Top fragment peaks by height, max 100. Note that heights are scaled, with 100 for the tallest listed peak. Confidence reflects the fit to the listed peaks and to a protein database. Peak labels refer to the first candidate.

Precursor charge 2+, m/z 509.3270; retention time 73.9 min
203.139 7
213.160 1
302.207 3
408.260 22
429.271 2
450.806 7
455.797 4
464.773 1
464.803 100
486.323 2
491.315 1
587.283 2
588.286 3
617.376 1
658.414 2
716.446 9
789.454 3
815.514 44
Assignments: 203.139 -> y(2) +LA, 302.207 -> y(3) +V, 617.376 -> b(5), 716.446 -> b(6) +V, 815.514 -> b(7) +V, 408.260 -> b(7)++, 464.803 -> b(8)++ +L, 455.797 -> b(8)-H2O++, 213.160 -> int(VL)
Rank 1: RLLSFVVLA
Probability: 80%
Competing matches: TRLFVVVLA, probability 20%
Another sequence also explains some of the peaks.

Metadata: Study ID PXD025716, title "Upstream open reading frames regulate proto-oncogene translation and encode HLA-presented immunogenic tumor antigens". Species of origin: Homo sapiens. The sample: material: CD34-enriched hematopoietic progenitor cells from mobilized blood; clinical group: benign (no hematological malignancy); extract: HLA class I peptides (W6/32 immunoaffinity); method: nano-LC-MS/MS, Orbitrap Fusion Lumos, CID, positive. The peptides went into the measurement without being digested by a protease. Method used for fragmentation: CID.